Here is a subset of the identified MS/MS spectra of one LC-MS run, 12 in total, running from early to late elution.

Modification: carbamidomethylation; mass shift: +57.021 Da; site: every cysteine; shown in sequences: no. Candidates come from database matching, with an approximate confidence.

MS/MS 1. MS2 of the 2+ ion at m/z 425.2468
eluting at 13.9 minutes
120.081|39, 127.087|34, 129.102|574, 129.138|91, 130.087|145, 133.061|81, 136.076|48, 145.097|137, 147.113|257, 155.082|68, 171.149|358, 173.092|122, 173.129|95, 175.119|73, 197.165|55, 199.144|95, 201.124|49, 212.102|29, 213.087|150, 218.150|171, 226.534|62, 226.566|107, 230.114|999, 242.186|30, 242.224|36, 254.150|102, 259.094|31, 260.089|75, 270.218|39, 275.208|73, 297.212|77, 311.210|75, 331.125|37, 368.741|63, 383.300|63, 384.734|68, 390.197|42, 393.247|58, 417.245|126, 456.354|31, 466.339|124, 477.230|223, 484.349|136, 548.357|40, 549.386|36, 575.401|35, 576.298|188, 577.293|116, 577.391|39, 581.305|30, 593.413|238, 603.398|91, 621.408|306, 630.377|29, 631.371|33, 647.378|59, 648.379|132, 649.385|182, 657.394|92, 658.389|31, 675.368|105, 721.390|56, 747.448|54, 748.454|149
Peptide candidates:
  KGM(+15.99)TIGVK (90%)
Modifications: oxidation on M3
Molecular formula: C36H68N10O11S
Theoretical neutral mass: 848.4790 Da
Observed mass: 848.479 Da
Peaks accounted for: y1+ (147.113) | y7+ (721.390) | y1-H2O+ (129.102) | y1-NH3+ (130.087) | y7-CH4SO+ (657.394) | parent-CH4SO++ (393.247)

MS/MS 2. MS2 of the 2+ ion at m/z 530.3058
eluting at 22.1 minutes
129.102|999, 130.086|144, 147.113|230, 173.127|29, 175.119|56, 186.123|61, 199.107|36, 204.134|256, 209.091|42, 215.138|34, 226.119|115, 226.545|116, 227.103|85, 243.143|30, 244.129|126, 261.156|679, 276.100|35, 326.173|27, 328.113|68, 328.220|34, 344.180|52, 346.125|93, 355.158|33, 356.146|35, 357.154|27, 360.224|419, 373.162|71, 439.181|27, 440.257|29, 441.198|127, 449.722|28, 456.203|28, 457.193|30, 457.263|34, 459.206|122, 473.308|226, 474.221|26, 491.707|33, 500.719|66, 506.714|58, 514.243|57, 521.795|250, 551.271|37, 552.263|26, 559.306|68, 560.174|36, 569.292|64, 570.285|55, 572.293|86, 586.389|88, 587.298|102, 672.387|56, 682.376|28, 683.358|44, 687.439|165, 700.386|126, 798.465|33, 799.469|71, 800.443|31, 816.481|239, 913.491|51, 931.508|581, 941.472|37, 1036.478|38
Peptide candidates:
  KDETIIVGGK (99%)
Modifications: none
Molecular formula: C46H82N12O16
Theoretical neutral mass: 1058.5972 Da
Observed mass: 1058.597 Da
Peaks accounted for: y1+ (147.113) | y2+ (204.134) | y3+ (261.156) | y4+ (360.224) | y5+ (473.308) | y6+ (586.389) | y7+ (687.439) | y8+ (816.481) | y9+ (931.508) | b2+ (244.129) | b4+ (474.221) | b5+ (587.298) | b6+ (700.386) | b9+ (913.491) | y1-H2O+ (129.102) | y1-NH3+ (130.086) | y2-H2O+ (186.123) | y3-H2O+ (243.143) | y8-H2O+ (798.465) | b2-H2O+ (226.119) | b2-NH3+ (227.103) | b3-H2O+ (355.158) | b3-NH3+ (356.146) | b4-NH3+ (457.193) | b5-H2O+ (569.292) | b6-H2O+ (682.376) | b6-NH3+ (683.358) | a5+ (559.306) | parent-NH3++ (521.795) | internal TI (215.138) | internal ETI-H2O (326.173) | internal DET-H2O (328.113) | internal TII (328.220) | internal ETI (344.180) | internal DET (346.125) | internal ETII (457.263) | internal DETI (459.206)

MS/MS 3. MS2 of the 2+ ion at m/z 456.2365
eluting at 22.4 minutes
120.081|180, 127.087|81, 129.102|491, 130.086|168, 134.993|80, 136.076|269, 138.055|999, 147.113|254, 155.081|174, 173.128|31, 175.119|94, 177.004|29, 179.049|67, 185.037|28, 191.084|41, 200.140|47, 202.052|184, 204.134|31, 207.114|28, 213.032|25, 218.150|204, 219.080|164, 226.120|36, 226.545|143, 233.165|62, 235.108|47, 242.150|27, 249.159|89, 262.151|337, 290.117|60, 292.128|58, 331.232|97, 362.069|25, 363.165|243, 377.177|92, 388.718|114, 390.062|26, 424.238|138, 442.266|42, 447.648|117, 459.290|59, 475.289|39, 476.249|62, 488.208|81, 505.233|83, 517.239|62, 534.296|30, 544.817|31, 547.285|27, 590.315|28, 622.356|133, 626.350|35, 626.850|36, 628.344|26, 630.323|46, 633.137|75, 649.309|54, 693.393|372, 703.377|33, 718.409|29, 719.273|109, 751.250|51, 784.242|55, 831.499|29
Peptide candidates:
  AM(+15.99)AYQIAK (99%)
Modifications: oxidation on M2
Molecular formula: C40H66N10O12S
Theoretical neutral mass: 910.4582 Da
Observed mass: 910.458 Da
Peaks accounted for: y1+ (147.113) | y2+ (218.150) | y3+ (331.232) | y4+ (459.290) | y5+ (622.356) | y6+ (693.393) | b2+ (219.080) | b3+ (290.117) | y1-H2O+ (129.102) | y1-NH3+ (130.086) | y2-H2O+ (200.140) | y4-NH3+ (442.266) | b2-CH4SO+ (155.081) | b3-CH4SO+ (226.120) | b5-CH4SO+ (517.239) | b6-CH4SO+ (630.323) | a2+ (191.084) | parent-CH4SO++ (424.238) | internal AYQ (363.165) | internal AYQI (476.249) | imm Y (136.076)
Further peaks fit a co-eluting peptide: LYKEIKDSGIAK, 3+, precursor 455.60. Ions: y5+ (475.289) | b4+ (534.296) | y6+ (590.315) | y7+ (718.409)

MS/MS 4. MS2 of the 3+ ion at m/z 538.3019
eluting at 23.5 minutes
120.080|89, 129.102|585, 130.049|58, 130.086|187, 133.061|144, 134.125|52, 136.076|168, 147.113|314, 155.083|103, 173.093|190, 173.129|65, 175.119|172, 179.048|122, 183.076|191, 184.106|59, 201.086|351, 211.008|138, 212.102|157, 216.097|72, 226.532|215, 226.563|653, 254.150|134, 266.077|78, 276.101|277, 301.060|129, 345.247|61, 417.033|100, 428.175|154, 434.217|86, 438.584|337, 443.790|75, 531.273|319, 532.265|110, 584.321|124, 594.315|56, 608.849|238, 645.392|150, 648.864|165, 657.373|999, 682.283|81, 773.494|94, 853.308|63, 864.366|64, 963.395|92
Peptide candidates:
  EAVPNTDIKKGDVVK (99%)
Modifications: none
Molecular formula: C70H121N19O24
Theoretical neutral mass: 1611.8832 Da
Observed mass: 1611.884 Da
Peaks accounted for: y1+ (147.113) | y3+ (345.247) | y3++ (173.129) | y6+ (645.392) | y7+ (773.494) | y8++ (443.790) | y11++ (608.849) | y12++ (657.373) | y12+++ (438.584) | b2+ (201.086) | y1-H2O+ (129.102) | y1-NH3+ (130.086) | y12-NH3++ (648.864) | b2-H2O+ (183.076) | a2+ (173.093) | internal PNTD (428.175)

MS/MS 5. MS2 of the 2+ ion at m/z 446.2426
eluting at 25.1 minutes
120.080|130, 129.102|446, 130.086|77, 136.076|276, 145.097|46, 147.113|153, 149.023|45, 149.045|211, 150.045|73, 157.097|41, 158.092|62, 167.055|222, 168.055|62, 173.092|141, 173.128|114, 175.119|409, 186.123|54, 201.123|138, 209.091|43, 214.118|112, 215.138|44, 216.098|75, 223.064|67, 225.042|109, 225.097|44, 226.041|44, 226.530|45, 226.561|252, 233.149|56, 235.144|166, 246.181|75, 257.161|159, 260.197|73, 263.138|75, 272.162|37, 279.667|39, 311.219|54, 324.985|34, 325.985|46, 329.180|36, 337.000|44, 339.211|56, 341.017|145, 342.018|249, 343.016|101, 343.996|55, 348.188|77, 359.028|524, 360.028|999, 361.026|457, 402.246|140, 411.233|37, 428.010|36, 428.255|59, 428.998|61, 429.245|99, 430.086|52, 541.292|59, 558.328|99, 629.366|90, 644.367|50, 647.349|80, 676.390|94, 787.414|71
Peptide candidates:
  SQDLSTLK (90%)
Modifications: none
Molecular formula: C37H66N10O15
Theoretical neutral mass: 890.4709 Da
Observed mass: 890.471 Da
Peaks accounted for: y1+ (147.113) | y2+ (260.197) | y6+ (676.390) | b2+ (216.098) | y1-H2O+ (129.102) | y1-NH3+ (130.086) | y7-NH3+ (787.414)

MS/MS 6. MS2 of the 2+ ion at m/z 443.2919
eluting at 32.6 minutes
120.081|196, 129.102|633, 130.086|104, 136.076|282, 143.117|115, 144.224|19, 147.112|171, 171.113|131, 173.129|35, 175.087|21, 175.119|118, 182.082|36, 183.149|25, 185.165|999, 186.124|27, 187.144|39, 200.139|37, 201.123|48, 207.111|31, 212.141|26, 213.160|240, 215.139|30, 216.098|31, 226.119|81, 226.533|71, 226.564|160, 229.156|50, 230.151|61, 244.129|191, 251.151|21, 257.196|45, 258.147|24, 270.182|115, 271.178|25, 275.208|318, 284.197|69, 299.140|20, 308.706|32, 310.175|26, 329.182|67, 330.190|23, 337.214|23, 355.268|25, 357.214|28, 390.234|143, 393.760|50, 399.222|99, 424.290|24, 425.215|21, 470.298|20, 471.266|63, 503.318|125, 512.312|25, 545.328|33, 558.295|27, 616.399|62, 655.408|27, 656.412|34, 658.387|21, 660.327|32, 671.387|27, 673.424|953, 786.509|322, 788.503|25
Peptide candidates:
  VLGLIDKK (99%)
Modifications: none
Molecular formula: C41H76N10O11
Theoretical neutral mass: 884.5695 Da
Observed mass: 884.569 Da
Peaks accounted for: y1+ (147.112) | y2+ (275.208) | y3+ (390.234) | y4+ (503.318) | y5+ (616.399) | y5++ (308.706) | y6+ (673.424) | y6++ (337.214) | y7+ (786.509) | y7++ (393.760) | b2+ (213.160) | b3+ (270.182) | y1-H2O+ (129.102) | y1-NH3+ (130.086) | y2-H2O+ (257.196) | y6-H2O+ (655.408) | a2+ (185.165) | internal LG-CO (143.117) | internal LG (171.113) | internal DK (244.129) | internal LGL (284.197) | internal IDK (357.214) | internal GLID (399.222) | internal LIDK (470.298)

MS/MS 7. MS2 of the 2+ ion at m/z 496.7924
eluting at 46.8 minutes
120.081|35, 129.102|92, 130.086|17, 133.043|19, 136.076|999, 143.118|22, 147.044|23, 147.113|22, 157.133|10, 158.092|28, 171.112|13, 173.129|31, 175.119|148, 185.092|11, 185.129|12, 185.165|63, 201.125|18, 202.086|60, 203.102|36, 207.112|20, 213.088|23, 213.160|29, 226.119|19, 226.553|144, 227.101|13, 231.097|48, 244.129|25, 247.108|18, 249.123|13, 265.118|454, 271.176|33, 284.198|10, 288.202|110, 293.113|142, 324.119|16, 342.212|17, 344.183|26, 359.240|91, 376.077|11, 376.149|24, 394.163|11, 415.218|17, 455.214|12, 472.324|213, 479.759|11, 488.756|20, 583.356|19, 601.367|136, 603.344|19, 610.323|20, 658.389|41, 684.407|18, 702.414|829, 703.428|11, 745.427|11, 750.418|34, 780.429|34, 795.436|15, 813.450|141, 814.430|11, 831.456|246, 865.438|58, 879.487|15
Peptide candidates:
  IVAVTFTNK (90%)
Modifications: none
Molecular formula: C46H77N11O13
Theoretical neutral mass: 991.5702 Da
Observed mass: 991.570 Da
Peaks accounted for: y1+ (147.113) | y5+ (610.323) | y7+ (780.429) | y8+ (879.487) | b2+ (213.160) | b3+ (284.198) | y1-H2O+ (129.102) | y1-NH3+ (130.086) | y2-NH3+ (244.129) | a2+ (185.165) | imm F (120.081)

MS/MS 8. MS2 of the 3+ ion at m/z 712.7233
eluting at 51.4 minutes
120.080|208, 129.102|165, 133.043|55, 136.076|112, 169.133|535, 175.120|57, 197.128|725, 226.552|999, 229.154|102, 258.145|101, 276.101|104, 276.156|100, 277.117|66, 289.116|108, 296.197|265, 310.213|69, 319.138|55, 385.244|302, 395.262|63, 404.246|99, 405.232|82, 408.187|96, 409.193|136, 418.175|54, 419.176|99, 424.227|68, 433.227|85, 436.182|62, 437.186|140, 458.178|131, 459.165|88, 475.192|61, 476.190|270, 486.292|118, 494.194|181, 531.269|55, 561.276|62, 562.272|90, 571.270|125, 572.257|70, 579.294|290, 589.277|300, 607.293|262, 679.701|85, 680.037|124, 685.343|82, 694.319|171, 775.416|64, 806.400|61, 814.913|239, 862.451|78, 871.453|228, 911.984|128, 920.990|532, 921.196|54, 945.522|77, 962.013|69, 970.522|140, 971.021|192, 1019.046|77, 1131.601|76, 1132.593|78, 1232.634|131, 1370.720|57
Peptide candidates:
  VPVVLTSAHTGEGIEELKEK (99%)
Modifications: none
Molecular formula: C94H158N24O32
Theoretical neutral mass: 2135.1474 Da
Observed mass: 2135.148 Da
Peaks accounted for: y2+ (276.156) | y3+ (404.246) | y6+ (775.416) | y8+ (945.522) | y10+ (1131.601) | y11+ (1232.634) | y12++ (685.343) | y15++ (814.913) | y16++ (871.453) | y17++ (920.990) | y18++ (970.522) | y19++ (1019.046) | y19+++ (679.701) | b2+ (197.128) | b3+ (296.197) | b4+ (395.262) | y1-H2O+ (129.102) | y2-H2O+ (258.145) | y15-NH3++ (806.400) | y16-H2O++ (862.451) | y17-H2O++ (911.984) | y18-NH3++ (962.013) | a2+ (169.133) | y19+++ iso1 (680.037) | y18++ iso1 (971.021)

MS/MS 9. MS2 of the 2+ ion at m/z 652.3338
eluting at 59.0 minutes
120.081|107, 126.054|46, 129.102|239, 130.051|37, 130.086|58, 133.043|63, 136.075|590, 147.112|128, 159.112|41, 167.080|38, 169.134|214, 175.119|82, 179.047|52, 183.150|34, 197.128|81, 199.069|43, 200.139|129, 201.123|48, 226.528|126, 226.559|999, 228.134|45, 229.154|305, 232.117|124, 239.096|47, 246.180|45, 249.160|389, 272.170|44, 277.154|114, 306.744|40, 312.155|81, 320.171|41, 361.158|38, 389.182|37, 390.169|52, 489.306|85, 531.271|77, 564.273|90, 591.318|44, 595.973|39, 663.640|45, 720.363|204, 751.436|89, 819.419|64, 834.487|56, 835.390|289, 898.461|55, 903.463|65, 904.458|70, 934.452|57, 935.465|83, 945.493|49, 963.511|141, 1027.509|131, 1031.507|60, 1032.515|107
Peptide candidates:
  YLEM(+15.99)VYGSVVK (99%)
Modifications: oxidation on M4
Molecular formula: C60H94N12O18S
Theoretical neutral mass: 1302.6530 Da
Observed mass: 1302.653 Da
Peaks accounted for: y1+ (147.112) | y2+ (246.180) | y5+ (489.306) | y7+ (751.436) | y8+ (898.461) | y9+ (1027.509) | b2+ (277.154) | y1-H2O+ (129.102) | y1-NH3+ (130.086) | y2-NH3+ (229.154) | y9-CH4SO+ (963.511) | a2+ (249.160) | internal LEM(+15.99) (390.169) | imm Y (136.075)

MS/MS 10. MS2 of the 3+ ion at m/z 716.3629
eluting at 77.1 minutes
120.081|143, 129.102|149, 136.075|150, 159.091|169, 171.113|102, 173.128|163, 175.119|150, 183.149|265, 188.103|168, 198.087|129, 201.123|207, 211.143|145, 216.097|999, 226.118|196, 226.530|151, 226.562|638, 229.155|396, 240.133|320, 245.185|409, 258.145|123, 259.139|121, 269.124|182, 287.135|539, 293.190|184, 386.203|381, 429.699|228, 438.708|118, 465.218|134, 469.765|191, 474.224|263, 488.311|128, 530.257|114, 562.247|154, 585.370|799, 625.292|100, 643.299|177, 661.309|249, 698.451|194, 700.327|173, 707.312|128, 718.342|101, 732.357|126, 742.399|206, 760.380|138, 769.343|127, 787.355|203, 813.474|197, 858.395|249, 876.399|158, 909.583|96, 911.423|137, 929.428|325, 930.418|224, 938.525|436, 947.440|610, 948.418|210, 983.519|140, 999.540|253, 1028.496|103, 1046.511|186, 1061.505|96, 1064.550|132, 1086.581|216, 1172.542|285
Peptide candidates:
  WDGKGYPSGLSGEDIPLISR (90%)
Modifications: none
Molecular formula: C96H147N25O31
Theoretical neutral mass: 2146.0695 Da
Observed mass: 2146.067 Da
Peaks accounted for: y1+ (175.119) | y4+ (488.311) | y5+ (585.370) | y5++ (293.190) | y6+ (698.451) | y7+ (813.474) | y9+ (999.540) | y10+ (1086.581) | b6+ (707.312) | b9+ (948.418) | b10+ (1061.505) | b9-H2O+ (930.418) | internal SGL-H2O (240.133) | internal SGL (258.145) | imm Y (136.075) | imm W (159.091)

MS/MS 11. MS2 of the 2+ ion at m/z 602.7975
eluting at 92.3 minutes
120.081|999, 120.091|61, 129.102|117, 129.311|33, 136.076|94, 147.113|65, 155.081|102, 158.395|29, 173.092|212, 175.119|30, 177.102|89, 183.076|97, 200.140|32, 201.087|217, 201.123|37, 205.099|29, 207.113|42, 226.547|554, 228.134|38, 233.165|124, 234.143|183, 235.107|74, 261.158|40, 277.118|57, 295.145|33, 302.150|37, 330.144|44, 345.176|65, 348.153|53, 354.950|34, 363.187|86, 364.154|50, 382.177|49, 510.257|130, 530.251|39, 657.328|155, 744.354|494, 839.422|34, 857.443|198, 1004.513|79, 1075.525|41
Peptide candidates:
  EAFLSFFESK (99%)
Modifications: none
Molecular formula: C58H81N11O17
Theoretical neutral mass: 1203.5812 Da
Observed mass: 1203.580 Da
Peaks accounted for: y1+ (147.113) | y2+ (234.143) | y3+ (363.187) | y4+ (510.257) | y5+ (657.328) | y6+ (744.354) | y7+ (857.443) | y8+ (1004.513) | y9+ (1075.525) | b2+ (201.087) | b3+ (348.153) | y1-H2O+ (129.102) | y3-H2O+ (345.176) | y7-H2O+ (839.422) | b2-H2O+ (183.076) | b3-H2O+ (330.144) | b5-H2O+ (530.251) | a2+ (173.092) | internal LS (201.123) | internal SF-CO (207.113) | internal FL-CO (233.165) | internal SF (235.107) | internal FL (261.158) | internal FE (277.118) | internal FF (295.145) | internal SFF (382.177) | imm F (120.081)

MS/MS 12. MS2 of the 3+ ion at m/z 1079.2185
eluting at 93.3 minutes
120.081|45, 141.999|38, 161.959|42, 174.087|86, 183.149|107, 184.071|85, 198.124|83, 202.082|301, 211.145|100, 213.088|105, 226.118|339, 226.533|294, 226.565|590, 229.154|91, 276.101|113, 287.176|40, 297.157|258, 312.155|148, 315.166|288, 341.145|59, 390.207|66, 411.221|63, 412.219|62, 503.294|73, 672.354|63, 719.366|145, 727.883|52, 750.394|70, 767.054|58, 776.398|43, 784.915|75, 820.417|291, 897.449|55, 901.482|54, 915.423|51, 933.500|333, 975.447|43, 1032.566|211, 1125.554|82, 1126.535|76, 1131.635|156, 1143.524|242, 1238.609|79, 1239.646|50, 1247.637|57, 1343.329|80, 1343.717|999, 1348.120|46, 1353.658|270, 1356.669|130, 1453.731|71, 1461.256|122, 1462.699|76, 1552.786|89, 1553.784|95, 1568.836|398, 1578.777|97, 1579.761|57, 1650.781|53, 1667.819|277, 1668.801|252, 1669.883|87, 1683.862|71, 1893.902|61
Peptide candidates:
  NSIPLPAAHYFNNIDPQPDVVITSEIASGR (90%)
Modifications: none
Molecular formula: C144H223N39O46
Theoretical neutral mass: 3234.6309 Da
Observed mass: 3234.634 Da
Peaks accounted for: y4+ (390.207) | y5+ (503.294) | y7+ (719.366) | y8+ (820.417) | y9+ (933.500) | y10+ (1032.566) | y11+ (1131.635) | y13+ (1343.717) | y13++ (672.354) | y15+ (1568.836) | y15++ (784.915) | y16+ (1683.862) | y27++ (1461.256) | b2+ (202.082) | b3+ (315.166) | b4+ (412.219) | b9+ (901.482) | b14+ (1552.786) | b15+ (1667.819) | y14-NH3++ (727.883) | y15-NH3++ (776.398) | b2-H2O+ (184.071) | b3-H2O+ (297.157) | b15-NH3+ (1650.781) | a2+ (174.087) | internal IP-CO (183.149) | internal PQ-CO (198.124) | internal IP (211.145) | internal DP (213.088) | internal PQ (226.118) | internal PDV (312.155) | internal DPQ (341.145) | internal PDVV (411.221) | imm F (120.081) | b14+ iso1 (1553.784)

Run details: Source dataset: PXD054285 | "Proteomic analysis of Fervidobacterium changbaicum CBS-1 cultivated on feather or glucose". Sampled organism(s): Fervidobacterium changbaicum. Recorded for this sample: strain: CBS-1; genome: CP026721. Digestion of the proteins employed trypsin. Data acquired on Orbitrap Exploris 480.